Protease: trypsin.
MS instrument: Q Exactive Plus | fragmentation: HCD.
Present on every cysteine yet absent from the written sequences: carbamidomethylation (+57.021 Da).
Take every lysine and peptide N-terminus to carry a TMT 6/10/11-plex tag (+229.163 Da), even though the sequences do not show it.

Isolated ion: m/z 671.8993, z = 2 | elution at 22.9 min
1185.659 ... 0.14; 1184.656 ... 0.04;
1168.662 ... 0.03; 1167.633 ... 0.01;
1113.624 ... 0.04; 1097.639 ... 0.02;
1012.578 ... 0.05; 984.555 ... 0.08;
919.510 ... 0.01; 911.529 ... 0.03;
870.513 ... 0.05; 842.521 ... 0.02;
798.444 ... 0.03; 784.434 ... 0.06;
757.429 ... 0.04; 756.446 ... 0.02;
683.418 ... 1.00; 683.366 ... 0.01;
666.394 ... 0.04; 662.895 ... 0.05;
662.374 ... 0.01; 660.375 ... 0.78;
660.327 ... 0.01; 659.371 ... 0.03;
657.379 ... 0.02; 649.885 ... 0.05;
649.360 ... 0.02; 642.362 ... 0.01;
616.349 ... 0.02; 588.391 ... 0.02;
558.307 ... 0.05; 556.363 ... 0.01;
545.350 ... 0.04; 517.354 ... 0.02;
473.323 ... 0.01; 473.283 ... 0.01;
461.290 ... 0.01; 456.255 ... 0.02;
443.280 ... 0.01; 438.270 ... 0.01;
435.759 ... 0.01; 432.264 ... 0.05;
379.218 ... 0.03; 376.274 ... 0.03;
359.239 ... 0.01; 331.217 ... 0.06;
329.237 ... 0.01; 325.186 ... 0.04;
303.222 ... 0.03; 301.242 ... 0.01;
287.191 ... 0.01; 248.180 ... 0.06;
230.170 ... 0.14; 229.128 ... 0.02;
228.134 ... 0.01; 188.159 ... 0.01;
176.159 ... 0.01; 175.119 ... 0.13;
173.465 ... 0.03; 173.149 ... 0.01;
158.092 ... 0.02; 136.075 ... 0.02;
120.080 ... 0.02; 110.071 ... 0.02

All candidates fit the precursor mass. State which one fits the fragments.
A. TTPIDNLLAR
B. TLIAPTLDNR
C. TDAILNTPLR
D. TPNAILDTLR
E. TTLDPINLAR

Answer: E, TTLDPINLAR.

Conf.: 0.99
Ion assignments: 158.092 -> y1-NH3, 175.119 -> y1, 228.134 -> IN internal, 229.128 -> y2-NH3, 230.170 -> cleaved tag, 303.222 -> a1, 325.186 -> PIN internal, 331.217 -> b1, 359.239 -> y3, 432.264 -> b2, 438.270 -> PINL internal, 456.255 -> y4-NH3, 473.283 -> y4, 517.354 -> a3, 545.350 -> b3, 642.362 -> b4-H2O, 660.375 -> b4, 662.895 -> parent-H2O^2, 666.394 -> y6-NH3, 683.418 -> y6, 757.429 -> b5, 798.444 -> y7, 842.521 -> a6, 870.513 -> b6, 911.529 -> y8, 984.555 -> b7, 1012.578 -> y9, 1097.639 -> b8